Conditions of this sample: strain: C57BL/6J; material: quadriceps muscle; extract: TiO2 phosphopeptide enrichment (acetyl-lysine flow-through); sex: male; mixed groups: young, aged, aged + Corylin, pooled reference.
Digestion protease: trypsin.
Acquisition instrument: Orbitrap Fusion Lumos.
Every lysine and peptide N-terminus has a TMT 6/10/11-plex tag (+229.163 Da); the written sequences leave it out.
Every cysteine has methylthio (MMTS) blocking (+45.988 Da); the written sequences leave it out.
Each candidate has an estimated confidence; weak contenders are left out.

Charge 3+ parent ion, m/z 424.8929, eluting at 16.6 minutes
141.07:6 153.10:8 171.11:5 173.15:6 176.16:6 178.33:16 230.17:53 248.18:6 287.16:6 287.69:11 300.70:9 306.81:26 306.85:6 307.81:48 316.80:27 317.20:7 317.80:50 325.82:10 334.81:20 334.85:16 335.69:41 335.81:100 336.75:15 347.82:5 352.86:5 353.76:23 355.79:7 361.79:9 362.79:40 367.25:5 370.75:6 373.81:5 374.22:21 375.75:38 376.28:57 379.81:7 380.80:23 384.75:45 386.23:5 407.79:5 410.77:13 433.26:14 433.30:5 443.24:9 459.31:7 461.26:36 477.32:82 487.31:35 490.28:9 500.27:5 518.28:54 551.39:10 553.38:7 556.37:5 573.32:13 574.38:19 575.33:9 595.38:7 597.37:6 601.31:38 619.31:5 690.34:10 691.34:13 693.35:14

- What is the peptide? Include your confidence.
  SGSGT[Phospho]PTK
ID confidence: near certain

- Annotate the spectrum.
  230.17: whole tag, 287.69: y(3)++, 317.20: b(1), 374.22: b(2), 376.28: y(1), 433.26: a(3), 443.24: b(3)-H2O, 459.31: y(2)-H2O, 461.26: b(3), 477.32: y(2), 490.28: a(4), 500.27: b(4)-H2O, 518.28: b(4), 556.37: y(3)-H2O, 574.38: y(3), 601.31: b(5)-H3PO4